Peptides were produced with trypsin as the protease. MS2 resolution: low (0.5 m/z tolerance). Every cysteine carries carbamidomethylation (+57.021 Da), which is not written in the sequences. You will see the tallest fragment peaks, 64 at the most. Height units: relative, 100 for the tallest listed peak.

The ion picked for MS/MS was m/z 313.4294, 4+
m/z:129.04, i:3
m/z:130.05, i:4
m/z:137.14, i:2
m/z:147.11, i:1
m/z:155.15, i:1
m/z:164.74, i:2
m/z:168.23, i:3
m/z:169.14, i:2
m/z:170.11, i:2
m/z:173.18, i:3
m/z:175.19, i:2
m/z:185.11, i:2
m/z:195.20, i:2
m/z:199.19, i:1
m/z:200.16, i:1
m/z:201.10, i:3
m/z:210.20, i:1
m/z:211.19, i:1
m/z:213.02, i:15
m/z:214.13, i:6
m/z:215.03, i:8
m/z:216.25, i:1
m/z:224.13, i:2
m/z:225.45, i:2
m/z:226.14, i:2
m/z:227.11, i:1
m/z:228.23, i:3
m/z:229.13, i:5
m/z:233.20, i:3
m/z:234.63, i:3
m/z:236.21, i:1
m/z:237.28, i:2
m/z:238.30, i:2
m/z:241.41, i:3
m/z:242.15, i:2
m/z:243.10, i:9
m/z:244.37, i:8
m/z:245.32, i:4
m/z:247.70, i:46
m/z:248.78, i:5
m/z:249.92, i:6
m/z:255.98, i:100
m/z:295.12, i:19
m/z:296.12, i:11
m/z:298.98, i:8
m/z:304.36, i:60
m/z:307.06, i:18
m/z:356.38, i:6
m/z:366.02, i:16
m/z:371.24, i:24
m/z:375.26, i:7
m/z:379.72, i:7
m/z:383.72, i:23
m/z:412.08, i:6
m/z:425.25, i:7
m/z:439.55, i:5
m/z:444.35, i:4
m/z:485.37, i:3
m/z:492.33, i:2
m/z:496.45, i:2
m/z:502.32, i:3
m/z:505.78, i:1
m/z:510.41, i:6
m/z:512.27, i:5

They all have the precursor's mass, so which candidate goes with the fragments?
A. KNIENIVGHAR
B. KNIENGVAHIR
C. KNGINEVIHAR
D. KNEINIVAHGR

B fits best.

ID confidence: 99%
Matched peaks:
425.25 → y3 +HIR
383.72 → y7^2+
243.10 → b2 +KN
485.37 → b4 +IE